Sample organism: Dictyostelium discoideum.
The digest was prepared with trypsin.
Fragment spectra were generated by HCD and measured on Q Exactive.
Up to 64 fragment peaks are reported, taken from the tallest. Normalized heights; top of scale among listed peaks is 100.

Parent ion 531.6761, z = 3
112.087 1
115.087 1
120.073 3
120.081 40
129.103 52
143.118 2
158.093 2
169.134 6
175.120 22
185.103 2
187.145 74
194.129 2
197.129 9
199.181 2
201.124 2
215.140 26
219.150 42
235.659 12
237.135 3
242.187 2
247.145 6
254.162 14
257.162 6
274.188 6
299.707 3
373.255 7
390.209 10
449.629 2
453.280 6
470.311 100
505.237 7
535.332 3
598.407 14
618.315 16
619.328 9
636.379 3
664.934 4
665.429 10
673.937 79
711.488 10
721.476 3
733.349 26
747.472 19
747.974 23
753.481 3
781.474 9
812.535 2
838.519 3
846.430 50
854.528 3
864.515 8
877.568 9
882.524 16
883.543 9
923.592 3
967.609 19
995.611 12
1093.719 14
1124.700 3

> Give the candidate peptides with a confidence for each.
VFPRPIATLKPVVR, secure, 99%

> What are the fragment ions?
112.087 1 imm. R-NH3
115.087 1 none
120.073 3 none
120.081 40 imm. F
129.103 52 none
143.118 2 none
158.093 2 y1-NH3
169.134 6 internal PV-CO
175.120 22 y1
185.103 2 none
187.145 74 none
194.129 2 none
197.129 9 internal PV
199.181 2 none
201.124 2 none
215.140 26 none
219.150 42 a2
235.659 12 y4^2
237.135 3 none
242.187 2 internal LK
247.145 6 b2
254.162 14 internal PR
257.162 6 y2-NH3
274.188 6 y2
299.707 3 y5^2
373.255 7 y3
390.209 10 none
449.629 2 y12^3
453.280 6 y4-NH3
470.311 100 y4
505.237 7 none
535.332 3 none
598.407 14 y5
618.315 16 none
619.328 9 none
636.379 3 none
664.934 4 y12-H2O^2
665.429 10 y12-NH3^2
673.937 79 y12^2
711.488 10 y6
721.476 3 none
733.349 26 none
747.472 19 y13^2
747.974 23 y13^2 13C
753.481 3 a7
781.474 9 b7
812.535 2 y7
838.519 3 none
846.430 50 none
854.528 3 a8
864.515 8 b8-H2O
877.568 9 none
882.524 16 b8
883.543 9 none
923.592 3 none
967.609 19 a9
995.611 12 b9
1093.719 14 y10
1124.700 3 none
Probably mixed in: TLLDIDNTR (2+), giving 215.140 b2, 390.209 y3, 505.237 y4, 733.349 y6, 846.430 y7